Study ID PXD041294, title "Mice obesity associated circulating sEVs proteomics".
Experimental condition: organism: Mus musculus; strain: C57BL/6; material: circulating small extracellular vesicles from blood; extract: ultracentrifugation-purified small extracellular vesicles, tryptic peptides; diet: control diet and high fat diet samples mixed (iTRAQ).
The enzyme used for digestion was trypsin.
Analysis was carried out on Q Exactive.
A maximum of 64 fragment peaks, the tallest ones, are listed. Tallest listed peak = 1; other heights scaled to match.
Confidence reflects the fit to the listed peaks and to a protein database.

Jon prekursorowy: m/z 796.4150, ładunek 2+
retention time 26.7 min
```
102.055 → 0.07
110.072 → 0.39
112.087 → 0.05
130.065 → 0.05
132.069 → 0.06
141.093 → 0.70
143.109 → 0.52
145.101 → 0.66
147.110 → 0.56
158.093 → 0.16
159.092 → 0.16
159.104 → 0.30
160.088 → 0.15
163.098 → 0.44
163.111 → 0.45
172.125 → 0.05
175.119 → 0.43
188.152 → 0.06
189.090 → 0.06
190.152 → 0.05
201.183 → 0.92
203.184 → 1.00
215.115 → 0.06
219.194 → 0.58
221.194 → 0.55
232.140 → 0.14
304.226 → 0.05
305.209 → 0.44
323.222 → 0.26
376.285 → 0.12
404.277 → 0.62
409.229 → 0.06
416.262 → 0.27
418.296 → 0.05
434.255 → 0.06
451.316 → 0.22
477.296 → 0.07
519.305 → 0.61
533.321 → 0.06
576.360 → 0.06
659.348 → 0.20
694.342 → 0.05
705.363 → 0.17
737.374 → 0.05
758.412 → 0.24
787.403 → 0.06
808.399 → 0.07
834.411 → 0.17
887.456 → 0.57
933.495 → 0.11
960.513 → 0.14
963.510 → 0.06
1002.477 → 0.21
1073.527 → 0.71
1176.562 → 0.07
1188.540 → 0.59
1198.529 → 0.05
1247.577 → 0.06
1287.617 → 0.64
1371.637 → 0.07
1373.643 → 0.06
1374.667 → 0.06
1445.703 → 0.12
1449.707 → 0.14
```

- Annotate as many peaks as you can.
  immonium E 102.06, immonium R-NH3 112.09, y1-NH3 158.09, y1 175.12, y2-NH3 215.12, y2 232.14, cleaved tag 305.21, a1 376.29, b1 404.28, y4 416.26, b2 519.31, y7 659.35, b4 705.36, y8 758.41, p-H2O 2+ 787.40, b5 834.41, y9 887.46, b6 933.50, y10 1002.48, y11 1073.53, b9 1176.56, y12 1188.54

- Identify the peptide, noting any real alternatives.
  1) (itraq8)-VN(deam)ADEVGGEALGR	99%

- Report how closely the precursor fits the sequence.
  Referenced to the computed m/z of 796.4151, the error is -0.1 ppm.